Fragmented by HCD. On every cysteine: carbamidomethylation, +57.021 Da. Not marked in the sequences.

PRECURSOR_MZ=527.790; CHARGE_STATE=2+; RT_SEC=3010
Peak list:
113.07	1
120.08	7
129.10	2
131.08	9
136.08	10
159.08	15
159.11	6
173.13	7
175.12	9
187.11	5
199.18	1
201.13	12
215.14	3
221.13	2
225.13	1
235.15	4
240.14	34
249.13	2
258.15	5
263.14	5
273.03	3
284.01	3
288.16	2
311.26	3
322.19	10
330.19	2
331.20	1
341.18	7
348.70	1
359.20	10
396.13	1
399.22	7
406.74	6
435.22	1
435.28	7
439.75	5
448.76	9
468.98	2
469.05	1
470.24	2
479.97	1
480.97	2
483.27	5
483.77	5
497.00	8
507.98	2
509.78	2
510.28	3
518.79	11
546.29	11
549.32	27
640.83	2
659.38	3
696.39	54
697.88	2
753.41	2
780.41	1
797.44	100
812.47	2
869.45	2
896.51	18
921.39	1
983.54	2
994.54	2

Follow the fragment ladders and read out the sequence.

Neutral mass 1053.565 Da (precursor m/z 527.790, 2+).

y series read C-terminus first; origin at water plus a proton (19.018):
y1 175.12: +156.10 = R
y2 322.19: +147.07 = F
y3 435.28: +113.09 = L/I
y4 549.32: +114.04 = N
y5 696.39: +147.07 = F
y6 797.44: +101.05 = T
y7 896.51: +99.07 = V
y8 983.54: +87.03 = S
The last y ion falls 71.03 short of MH+, which corresponds to A

b series (read from the N-terminus; start 1.007, a proton):
b2 159.08: +158.07 = a gap that may be A + S, or G + T (this step gives no order)
b3 258.15: +99.07 = V
b4 359.20: +101.05 = T

The peptide ASVTFNLFR is the match, with a theoretical mass of 1053.561 Da. The steps do not tell L from I, so the letters chosen there are not shown by the ladders.

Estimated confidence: 0.99
Assigned peaks:
- 175.12: y1
- 322.19: y2
- 435.28: y3
- 549.32: y4
- 696.39: y5
- 348.70: y5 2+
- 797.44: y6
- 399.22: y6 2+
- 896.51: y7
- 448.76: y7 2+
- 983.54: y8
- 159.08: b2
- 258.15: b3
- 359.20: b4
- 780.41: y6-NH3
- 439.75: y7-H2O 2+
- 483.27: y8-H2O 2+
- 240.14: b3-H2O
- 341.18: b4-H2O
- 131.08: a2
- 331.20: a4
- 518.79: p-H2O 2+
- 159.11: internal SV-CO
- 173.13: internal VT-CO
- 187.11: internal SV
- 201.13: internal VT
- 221.13: internal TF-CO
- 249.13: internal TF
- 288.16: internal SVT
- 120.08: immonium F
- 483.77: y8-H2O 2+ isotope